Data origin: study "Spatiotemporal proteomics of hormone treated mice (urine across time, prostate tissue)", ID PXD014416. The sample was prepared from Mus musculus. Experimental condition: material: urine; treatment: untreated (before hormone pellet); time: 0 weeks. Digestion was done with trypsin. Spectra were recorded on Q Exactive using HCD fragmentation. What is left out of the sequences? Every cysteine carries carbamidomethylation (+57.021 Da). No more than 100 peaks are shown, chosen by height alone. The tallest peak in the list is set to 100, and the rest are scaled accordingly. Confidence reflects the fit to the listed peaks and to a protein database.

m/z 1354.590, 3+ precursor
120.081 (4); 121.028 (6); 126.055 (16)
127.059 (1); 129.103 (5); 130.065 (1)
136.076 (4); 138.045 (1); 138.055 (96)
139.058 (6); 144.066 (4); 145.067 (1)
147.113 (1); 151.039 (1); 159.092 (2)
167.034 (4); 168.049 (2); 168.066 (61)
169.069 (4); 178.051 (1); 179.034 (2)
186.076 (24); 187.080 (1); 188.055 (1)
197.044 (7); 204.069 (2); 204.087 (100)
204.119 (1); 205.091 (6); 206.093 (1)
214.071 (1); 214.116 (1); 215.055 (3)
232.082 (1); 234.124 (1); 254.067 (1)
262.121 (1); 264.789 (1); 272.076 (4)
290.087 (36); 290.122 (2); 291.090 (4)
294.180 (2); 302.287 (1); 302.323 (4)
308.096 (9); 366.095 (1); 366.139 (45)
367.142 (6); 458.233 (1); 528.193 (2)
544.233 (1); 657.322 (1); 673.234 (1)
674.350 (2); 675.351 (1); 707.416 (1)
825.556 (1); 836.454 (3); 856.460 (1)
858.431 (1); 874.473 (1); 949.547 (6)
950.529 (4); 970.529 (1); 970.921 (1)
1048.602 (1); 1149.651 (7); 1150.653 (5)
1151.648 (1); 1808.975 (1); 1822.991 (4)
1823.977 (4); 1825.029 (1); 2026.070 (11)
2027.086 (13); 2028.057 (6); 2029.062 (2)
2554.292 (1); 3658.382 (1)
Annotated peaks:
120.081 imm F
129.103 y1-H2O
138.055 HexNAc fragment oxonium
139.058 HexNAc fragment oxonium isotope
144.066 HexNAc fragment oxonium
145.067 HexNAc fragment oxonium isotope
168.066 HexNAc-2H2O oxonium
169.069 HexNAc-2H2O oxonium isotope
186.076 HexNAc-H2O oxonium
187.080 HexNAc-H2O oxonium isotope
204.087 HexNAc oxonium
205.091 HexNAc oxonium isotope
206.093 HexNAc oxonium 2nd isotope
290.087 NeuGc-H2O oxonium
291.090 NeuGc-H2O oxonium isotope
294.180 y2
308.096 NeuGc oxonium
366.139 HexHexNAc oxonium
367.142 HexHexNAc oxonium isotope
528.193 Hex2HexNAc oxonium
544.233 b5-NH3
657.322 b6-NH3
674.350 b6
675.351 b6 isotope
707.416 y6
836.454 y7
856.460 b8-H2O
874.473 b8
949.547 y8
970.529 b9-NH3
1048.602 y9
1149.651 y10
1150.653 y10 isotope
1151.648 y10 2nd isotope
1822.991 Y0
2026.070 Y1
2027.086 Y1 isotope
ID: AFVEN(+2236.76)ITVLENSLVFK via the M+2 peak
Confidence: probable, 90%
PTMs: an N-glycan of composition HexNAc4Hex5NeuGc2 on N5 | Chemical formula: C169H271N25O88 | Calculated mass: 4058.7499 Da | Bonds covered: 6 of 15 | Measured neutral mass: 4060.748 Da (M+2 peak)